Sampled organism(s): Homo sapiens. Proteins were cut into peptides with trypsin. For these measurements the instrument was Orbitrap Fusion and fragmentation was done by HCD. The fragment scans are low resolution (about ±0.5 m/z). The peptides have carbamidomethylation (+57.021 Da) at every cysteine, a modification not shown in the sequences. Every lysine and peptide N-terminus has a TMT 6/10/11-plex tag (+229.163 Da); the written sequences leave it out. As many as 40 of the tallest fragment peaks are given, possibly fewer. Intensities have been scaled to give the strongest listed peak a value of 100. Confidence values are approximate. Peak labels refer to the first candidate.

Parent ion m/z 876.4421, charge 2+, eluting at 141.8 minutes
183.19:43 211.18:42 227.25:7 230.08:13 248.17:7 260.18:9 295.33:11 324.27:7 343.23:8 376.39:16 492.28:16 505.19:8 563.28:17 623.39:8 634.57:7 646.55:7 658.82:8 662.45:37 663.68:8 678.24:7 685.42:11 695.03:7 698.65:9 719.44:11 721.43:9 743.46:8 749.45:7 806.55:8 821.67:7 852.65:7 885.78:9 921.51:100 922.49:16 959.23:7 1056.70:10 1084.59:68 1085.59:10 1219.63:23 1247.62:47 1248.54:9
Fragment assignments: y2 +IY at 295.33, y4 +PI at 505.19, b2 +FD at 492.28, b3 +A at 563.28, b4 +V at 662.45, b5 +S at 749.45, b6 +G at 806.55, b7 +D at 921.51, b8 +Y at 1084.59, b9 +Y at 1247.62, a4 at 634.57, a5 at 721.43, a9 at 1219.63, b7 13C at 922.49, b8 13C at 1085.59, b9 13C at 1248.54
Proposed sequence: FDAVSGDYYPIIY
ID confidence: confident, 99%
Molecular formula: C82[13C]4H119N14[15N]O24; Matched intensity: 59%; Bonds covered: 9 of 12; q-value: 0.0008; Protein: Putative lipid scramblase CLPTM1 (CLPTM1, O96005); Protein's organism: Homo sapiens; Neutral mass: 1750.870 Da; Cleavage: one end was not made by the enzyme; Residues the ladder does not order: F1-D2, P10-I11, I12-Y13